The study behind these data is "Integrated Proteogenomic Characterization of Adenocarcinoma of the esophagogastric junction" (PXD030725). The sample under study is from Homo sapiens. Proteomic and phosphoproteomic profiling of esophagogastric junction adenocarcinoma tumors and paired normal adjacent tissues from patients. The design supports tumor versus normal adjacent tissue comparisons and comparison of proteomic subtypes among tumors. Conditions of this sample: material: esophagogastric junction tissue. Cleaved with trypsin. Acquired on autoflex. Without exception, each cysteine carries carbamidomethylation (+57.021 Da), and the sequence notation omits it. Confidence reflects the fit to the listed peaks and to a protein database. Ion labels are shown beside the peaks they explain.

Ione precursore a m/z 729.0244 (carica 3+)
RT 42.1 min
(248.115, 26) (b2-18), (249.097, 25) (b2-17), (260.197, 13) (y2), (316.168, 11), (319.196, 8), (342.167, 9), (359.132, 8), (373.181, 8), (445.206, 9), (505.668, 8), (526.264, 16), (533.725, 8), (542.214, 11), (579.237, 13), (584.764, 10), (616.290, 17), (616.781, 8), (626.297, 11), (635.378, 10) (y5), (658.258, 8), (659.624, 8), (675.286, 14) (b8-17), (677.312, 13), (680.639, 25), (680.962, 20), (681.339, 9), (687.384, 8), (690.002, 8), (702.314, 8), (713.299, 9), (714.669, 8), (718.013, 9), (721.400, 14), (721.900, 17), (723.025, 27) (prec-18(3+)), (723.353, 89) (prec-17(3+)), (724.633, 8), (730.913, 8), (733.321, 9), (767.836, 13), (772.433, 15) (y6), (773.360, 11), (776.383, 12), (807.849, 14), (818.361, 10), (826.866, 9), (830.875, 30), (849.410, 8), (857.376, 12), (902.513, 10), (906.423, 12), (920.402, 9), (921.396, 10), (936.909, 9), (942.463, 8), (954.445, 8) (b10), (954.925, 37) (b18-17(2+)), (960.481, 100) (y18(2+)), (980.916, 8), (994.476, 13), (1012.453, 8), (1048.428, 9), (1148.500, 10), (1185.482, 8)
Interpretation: QHPGSAGGVYETTQHFIDIK (probable)
Error: -3.9 ppm | Explained intensity: 39% | Bonds covered: 5 of 19 | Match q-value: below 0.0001 | Organism: Homo sapiens | Termini: one end was not made by the enzyme | Order taken from the database: Q1-H2, P3-Y10, E11-Q14, F16-D18, I19-K20